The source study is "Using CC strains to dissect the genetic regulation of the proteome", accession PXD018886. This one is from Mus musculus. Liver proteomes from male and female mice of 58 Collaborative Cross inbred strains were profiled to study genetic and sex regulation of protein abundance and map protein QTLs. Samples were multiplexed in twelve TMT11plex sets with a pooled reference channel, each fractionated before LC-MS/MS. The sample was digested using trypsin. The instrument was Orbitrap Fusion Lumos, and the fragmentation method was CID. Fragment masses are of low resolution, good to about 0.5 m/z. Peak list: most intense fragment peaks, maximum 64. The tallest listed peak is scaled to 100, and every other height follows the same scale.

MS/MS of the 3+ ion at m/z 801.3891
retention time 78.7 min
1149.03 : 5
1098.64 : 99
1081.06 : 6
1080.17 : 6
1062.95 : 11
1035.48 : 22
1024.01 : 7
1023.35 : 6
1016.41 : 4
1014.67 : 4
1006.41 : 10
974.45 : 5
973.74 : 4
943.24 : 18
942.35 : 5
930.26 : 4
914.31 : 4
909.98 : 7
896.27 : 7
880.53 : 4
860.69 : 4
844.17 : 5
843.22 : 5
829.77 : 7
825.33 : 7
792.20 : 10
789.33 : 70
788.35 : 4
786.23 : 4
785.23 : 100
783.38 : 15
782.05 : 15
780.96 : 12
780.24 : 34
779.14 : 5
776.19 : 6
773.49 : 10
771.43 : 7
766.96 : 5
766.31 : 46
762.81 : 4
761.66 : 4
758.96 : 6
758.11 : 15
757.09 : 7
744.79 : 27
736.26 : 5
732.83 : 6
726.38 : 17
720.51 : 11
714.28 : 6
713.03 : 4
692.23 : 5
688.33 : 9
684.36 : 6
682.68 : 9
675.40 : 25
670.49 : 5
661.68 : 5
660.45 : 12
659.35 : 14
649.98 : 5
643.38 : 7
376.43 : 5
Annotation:
m/z 643.38: y6
m/z 684.36: y13 2+
m/z 675.40: b3
m/z 1035.48: b7
m/z 688.33: b10 2+
m/z 744.79: b11 2+
m/z 780.24: b12 2+
m/z 880.53: b14 2+
m/z 1006.41: b16 2+
m/z 1062.95: b17 2+
m/z 1098.64: b18 2+
m/z 726.38: y7-H2O
Putative peptide: [TMT6plex]-WVC[Carbamidomethyl]TSGDPQDLAVTDHLATS
Probability: 99%
Modifications: a TMT 6/10/11-plex tag on the N-terminus and carbamidomethylation on C3; Calculated mass: 2401.1423 Da; Error: +1.3 ppm; Explained intensity: 33%; Bonds covered: 9 of 19; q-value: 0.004; Organism: Mus musculus